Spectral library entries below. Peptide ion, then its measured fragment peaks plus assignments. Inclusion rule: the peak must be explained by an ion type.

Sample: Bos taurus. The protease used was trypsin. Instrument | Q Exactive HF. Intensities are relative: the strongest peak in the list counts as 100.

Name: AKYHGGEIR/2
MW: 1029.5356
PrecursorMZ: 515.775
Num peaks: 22
84.045 9 immonium E-H2O
84.081 53 immonium K-NH3
86.097 12 immonium L/I
102.055 13 immonium E
110.072 36 immonium H
129.112 5 immonium R
136.076 11 immonium Y
175.120 39 y1
200.139 47 b2
288.203 85 y2
301.129 30 int(YH)
334.677 85 y6++
345.191 22 b3-H2O
363.200 29 b3
381.151 8 int(HGGE)
416.209 59 y7++
480.252 23 y8++
500.261 12 b4
531.288 100 y5
668.347 96 y6
743.346 12 b7
831.411 76 y7
Confidence in the match: 99%

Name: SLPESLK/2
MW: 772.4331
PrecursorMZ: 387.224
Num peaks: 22
60.045 3 a1
70.066 16 immonium P
84.045 7 immonium E-H2O
84.081 5 immonium K-NH3
86.097 50 immonium L/I
102.055 17 immonium E
129.102 9 y1-H2O
130.086 3 y1-NH3
147.113 10 y1
173.129 100 a2
201.123 18 b2
260.197 2 y2
287.166 39 y5++
296.124 2 int(PES-H2O)
314.134 8 int(PES)
347.228 11 y3
399.223 3 a4
409.210 2 b4-H2O
427.219 4 b4
476.272 3 y4
555.308 2 y5-H2O
573.324 39 y5
Confidence in the match: 95%

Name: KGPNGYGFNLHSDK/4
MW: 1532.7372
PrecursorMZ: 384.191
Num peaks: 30
110.071 18 immonium H
120.081 57 immonium F
127.086 5 int(GP-CO)
129.102 28 y1-H2O
130.086 10 y1-NH3
136.075 100 immonium Y
147.112 11 y1
155.081 4 int(GP)
177.102 47 int(GF-CO)
186.123 7 b2
205.097 10 int(GF)
225.097 4 int(HS)
269.122 6 int(GPN)
283.176 4 b3
319.139 7 int(GFN)
326.146 7 int(GPNG)
340.124 4 int(HSD)
349.172 15 y3
357.181 7 y6++
380.193 6 b4-NH3
430.717 6 y7++
436.227 5 b5-H2O
437.215 13 b5-NH3
454.242 9 b5
459.225 19 y8++
468.224 5 b9++
486.228 20 y4
599.314 11 y5
696.326 4 y6-NH3
713.352 22 y6
Confidence in the match: 99%